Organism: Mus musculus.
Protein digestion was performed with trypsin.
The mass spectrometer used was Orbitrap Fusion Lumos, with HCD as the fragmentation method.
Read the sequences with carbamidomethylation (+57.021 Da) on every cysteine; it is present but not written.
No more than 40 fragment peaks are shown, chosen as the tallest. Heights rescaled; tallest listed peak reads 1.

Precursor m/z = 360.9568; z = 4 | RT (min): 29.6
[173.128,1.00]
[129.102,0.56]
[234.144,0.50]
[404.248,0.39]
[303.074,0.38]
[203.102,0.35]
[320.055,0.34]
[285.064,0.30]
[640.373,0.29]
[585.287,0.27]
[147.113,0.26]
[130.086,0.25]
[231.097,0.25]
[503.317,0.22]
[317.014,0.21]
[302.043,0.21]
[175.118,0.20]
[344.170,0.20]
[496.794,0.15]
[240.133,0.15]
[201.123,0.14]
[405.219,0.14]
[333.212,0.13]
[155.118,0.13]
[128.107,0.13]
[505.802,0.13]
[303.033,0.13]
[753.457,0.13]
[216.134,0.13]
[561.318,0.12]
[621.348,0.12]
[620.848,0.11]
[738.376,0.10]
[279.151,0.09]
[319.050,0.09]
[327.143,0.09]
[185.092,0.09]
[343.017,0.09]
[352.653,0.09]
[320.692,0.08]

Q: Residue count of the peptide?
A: Peptide length = 13 residues.

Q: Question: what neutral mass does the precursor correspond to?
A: Neutral mass: 1439.798 Da; formula: (m/z − 1.00728) × 4.

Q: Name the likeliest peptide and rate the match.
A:
1) TVTEEKIHVAVSK - confident, 99%

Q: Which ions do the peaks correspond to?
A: 129.10 (y1-H2O), 130.09 (y1-NH3), 147.11 (y1), 173.13 (a2), 201.12 (b2), 203.10 (int TE-CO), 216.13 (y2-H2O), 231.10 (int TE), 234.14 (y2), 320.69 (y6(2+)), 333.21 (y3), 404.25 (y4), 496.79 (y9-H2O(2+)), 503.32 (y5), 505.80 (y9(2+)), 561.32 (y10-H2O(2+)), 620.85 (y11(2+)), 621.35 (y11(2+) isotope), 640.37 (y6), 753.46 (y7)